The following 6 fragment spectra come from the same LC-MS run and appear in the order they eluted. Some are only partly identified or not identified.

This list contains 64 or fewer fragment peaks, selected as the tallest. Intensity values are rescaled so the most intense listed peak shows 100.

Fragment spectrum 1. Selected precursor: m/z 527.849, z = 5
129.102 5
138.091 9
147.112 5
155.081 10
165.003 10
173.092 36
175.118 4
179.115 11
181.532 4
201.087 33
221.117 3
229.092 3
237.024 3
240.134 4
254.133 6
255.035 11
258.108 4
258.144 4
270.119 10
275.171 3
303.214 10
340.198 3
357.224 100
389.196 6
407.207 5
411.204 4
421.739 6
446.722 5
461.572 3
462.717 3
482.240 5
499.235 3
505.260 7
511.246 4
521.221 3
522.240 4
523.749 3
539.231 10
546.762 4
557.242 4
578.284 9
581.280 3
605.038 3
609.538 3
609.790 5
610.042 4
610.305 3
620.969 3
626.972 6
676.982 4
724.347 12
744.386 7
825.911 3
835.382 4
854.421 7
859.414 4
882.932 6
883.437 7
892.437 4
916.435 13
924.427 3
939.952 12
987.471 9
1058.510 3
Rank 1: no peptide assigned

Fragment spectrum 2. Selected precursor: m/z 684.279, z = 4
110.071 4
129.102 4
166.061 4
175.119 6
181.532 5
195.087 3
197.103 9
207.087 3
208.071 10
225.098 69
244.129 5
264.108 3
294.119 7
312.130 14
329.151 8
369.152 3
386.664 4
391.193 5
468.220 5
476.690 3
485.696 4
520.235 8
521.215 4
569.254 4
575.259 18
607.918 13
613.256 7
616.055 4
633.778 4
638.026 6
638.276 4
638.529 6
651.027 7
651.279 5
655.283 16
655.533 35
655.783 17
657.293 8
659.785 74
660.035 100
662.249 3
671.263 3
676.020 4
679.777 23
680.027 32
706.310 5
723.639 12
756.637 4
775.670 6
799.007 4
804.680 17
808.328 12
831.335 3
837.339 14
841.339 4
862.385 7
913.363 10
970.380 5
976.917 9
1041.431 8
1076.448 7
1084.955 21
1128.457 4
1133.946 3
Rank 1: SHSGVSENDSRPASPSAES[Phospho]DHESER
Posterior probability: 98%
Calculated mass: 2733.0900 Da
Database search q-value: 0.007
Source protein: RNA polymerase-associated protein CTR9 homolog (CTR9, Q6PD62)
Position in protein: 1112-1136
Peak assignments: 175.119 [y_1], 391.193 [y_3], 520.235 [y_4], 657.293 [y_5], 329.151 [y_5^2+], 386.664 [y_6^2+], 662.249 [y_11^2+], 607.918 [y_16^3+], 1133.946 [y_20^2+], 808.328 [y_22^3+], 837.339 [y_23^3+], 225.098 [b_2], 312.130 [b_3], 369.152 [b_4], 468.220 [b_5], 913.363 [b_9], 706.310 [b_14^2+], 841.339 [y_7-98], 970.380 [y_8-98], 485.696 [y_8-98^2+], 1041.431 [y_9-98], 521.215 [y_9-98^2+], 1128.457 [y_10-98], 613.256 [y_11-98^2+], 862.385 [y_16-98^2+], 976.917 [y_18-98^2+], 1084.955 [y_20-98^2+], 207.087 [b_2-18], 294.119 [b_3-18], 197.103 [a_2], 659.785 [prec-98^4+], 679.777 [prec-18^4+], 680.027 [prec-17^4+], 244.129 [internal SGV], 110.071 [imm. H], 660.035 [prec-98^4+ 13C]

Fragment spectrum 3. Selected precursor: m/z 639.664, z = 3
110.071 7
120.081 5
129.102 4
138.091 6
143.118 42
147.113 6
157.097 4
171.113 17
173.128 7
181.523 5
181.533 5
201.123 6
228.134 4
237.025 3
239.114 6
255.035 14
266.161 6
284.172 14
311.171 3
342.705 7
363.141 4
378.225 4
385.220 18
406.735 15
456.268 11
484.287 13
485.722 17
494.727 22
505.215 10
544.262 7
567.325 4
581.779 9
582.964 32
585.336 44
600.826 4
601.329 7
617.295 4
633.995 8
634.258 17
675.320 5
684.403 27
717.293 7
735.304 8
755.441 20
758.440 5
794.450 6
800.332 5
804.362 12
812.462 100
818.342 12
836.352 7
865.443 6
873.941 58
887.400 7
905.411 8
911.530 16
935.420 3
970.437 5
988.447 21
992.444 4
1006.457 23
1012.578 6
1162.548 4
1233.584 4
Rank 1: unknown

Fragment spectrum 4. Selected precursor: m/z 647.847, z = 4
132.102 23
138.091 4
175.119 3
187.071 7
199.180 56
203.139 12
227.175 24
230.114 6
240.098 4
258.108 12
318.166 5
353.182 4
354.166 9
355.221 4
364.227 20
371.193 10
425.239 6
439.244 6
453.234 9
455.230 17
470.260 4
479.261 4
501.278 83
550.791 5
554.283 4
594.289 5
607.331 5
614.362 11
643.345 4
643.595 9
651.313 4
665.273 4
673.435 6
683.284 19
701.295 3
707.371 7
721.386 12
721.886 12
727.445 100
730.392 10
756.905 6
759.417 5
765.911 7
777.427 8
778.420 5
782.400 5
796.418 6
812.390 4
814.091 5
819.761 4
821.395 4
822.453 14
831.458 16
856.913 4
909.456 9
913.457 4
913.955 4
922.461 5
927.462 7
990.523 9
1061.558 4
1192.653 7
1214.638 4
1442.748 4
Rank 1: not identified

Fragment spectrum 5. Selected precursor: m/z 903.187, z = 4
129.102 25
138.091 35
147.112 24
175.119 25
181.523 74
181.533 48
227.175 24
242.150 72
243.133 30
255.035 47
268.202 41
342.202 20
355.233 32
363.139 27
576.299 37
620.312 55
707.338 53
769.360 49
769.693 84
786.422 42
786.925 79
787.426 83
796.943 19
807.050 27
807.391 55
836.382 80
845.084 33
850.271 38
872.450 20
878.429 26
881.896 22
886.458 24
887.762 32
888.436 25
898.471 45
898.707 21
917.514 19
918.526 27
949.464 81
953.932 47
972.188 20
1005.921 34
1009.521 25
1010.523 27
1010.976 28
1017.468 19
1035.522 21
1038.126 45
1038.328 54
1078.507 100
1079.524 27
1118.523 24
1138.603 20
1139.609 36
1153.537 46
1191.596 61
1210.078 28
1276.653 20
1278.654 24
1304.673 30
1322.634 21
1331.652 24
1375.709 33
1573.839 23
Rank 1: AKIVKPNGEKPDEFES[Phospho]GISQALLELEMNSDLK
Posterior probability: 55%
Other candidates: AKIVKPNGEKPDEFESGIS[Phospho]QALLELEMNSDLK - 35%
Source protein: Small ribosomal subunit protein eS7 (RPS7, P62081)
Position in protein: 6-37
Peak assignments (top candidate): 147.112 [y_1], 576.299 [y_5], 707.338 [y_6], 836.382 [y_7], 949.464 [y_8], 1078.507 [y_9], 1191.596 [y_10], 1304.673 [y_11], 1375.709 [y_12], 953.932 [b_17^2+], 1153.537 [b_21^2+], 769.360 [b_21^3+], 1210.078 [b_22^2+], 887.762 [b_24^3+], 129.102 [y_1-18], 872.450 [y_16-17^2+], 1322.634 [b_24-17^2+], 898.707 [prec-18^4+], 769.693 [b_21^3+ 13C]

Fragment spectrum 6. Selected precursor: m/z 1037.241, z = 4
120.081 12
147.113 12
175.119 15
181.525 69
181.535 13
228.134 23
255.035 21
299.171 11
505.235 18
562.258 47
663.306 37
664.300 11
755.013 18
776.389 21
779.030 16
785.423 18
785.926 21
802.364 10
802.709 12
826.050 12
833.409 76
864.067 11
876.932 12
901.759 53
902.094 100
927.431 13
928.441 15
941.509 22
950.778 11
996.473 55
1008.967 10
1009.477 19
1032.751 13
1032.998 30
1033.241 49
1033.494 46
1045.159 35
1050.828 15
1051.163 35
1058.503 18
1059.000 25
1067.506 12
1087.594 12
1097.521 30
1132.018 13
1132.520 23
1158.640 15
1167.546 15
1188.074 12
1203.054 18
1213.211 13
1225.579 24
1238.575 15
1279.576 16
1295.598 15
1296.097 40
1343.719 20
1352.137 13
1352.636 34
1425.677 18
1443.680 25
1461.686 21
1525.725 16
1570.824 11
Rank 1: C[Carbamidomethyl]PHPLTFDVN[Ammonia-loss]NPLHLDYVM[Oxidation]AAANLFAQTYGLTGSQDR
Posterior probability: 35%
Other candidates: C[Carbamidomethyl]PHPLTFDVNN[Ammonia-loss]PLHLDYVM[Oxidation]AAANLFAQTYGLTGSQDR - 35%
Peak assignments (top candidate): 175.119 [y_1], 505.235 [y_4], 562.258 [y_5], 663.306 [y_6], 776.389 [y_7], 833.409 [y_8], 996.473 [y_9], 1097.521 [y_10], 1225.579 [y_11], 1443.680 [y_13], 1067.506 [b_9], 927.431 [b_16^2+], 1008.967 [b_17^2+], 1058.503 [b_18^2+], 1132.018 [b_19^2+], 755.013 [b_19^3+], 1167.546 [b_20^2+], 1203.054 [b_21^2+], 1238.575 [b_22^2+], 826.050 [b_22^3+], 1295.598 [b_23^2+], 864.067 [b_23^3+], 1352.137 [b_24^2+], 901.759 [b_24^3+], 1425.677 [b_25^2+], 950.778 [b_25^3+], 1050.828 [b_28^3+], 228.134 [internal NL], 299.171 [internal ANL], 120.081 [imm. F], 902.094 [b_24^3+ 13C], 1009.477 [b_17^2+ 13C], 1051.163 [b_28^3+ 13C], 1059.000 [b_18^2+ 13C], 1132.520 [b_19^2+ 13C], 1296.097 [b_23^2+ 13C], 1352.636 [b_24^2+ 13C]

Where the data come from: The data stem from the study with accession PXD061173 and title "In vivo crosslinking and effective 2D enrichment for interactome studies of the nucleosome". The sample was taken from Homo sapiens. The sample was digested using trypsin. MS instrument: Orbitrap Eclipse | fragmentation: HCD.